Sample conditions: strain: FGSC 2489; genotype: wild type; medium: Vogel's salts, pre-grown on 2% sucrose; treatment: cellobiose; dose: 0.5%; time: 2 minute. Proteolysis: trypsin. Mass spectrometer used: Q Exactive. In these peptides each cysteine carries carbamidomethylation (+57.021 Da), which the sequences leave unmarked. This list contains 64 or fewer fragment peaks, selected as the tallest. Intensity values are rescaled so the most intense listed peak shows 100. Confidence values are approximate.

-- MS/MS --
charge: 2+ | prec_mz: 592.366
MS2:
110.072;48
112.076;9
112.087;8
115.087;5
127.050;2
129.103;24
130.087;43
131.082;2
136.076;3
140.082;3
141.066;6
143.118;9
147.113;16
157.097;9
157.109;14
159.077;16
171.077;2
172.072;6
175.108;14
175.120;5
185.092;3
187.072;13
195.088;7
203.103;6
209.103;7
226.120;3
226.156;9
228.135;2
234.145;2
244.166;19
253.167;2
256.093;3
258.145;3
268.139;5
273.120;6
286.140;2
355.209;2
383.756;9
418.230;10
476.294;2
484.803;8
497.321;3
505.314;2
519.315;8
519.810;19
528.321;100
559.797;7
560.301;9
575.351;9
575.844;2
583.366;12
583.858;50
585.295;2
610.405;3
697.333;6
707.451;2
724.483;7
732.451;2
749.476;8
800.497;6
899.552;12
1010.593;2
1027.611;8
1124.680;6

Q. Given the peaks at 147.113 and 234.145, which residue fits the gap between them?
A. For a gap of 87.032, the match is serine (S), with residue mass 87.032.

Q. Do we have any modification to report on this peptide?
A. No.

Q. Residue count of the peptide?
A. 10 residues long.

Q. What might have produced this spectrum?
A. RQVLIRPSSK
Certainty: almost certain
Could also be: n/a

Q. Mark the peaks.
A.
112.087 → R-NH3 immonium
129.103 → y1-H2O
130.087 → y1-NH3
147.113 → y1
234.145 → y2
268.139 → b2-NH3
383.756 → b6 2+
418.230 → y4
497.321 → b4
505.314 → y9-H2O 2+
519.315 → b9 2+
583.366 → precursor-H2O 2+
583.858 → precursor-NH3 2+
610.405 → b5
749.476 → b6-NH3
800.497 → y7
1010.593 → y9-NH3

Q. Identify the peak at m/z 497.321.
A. The signal at m/z 497.321 corresponds to b4, namely the first 4 residues (RQVL), charge 1+.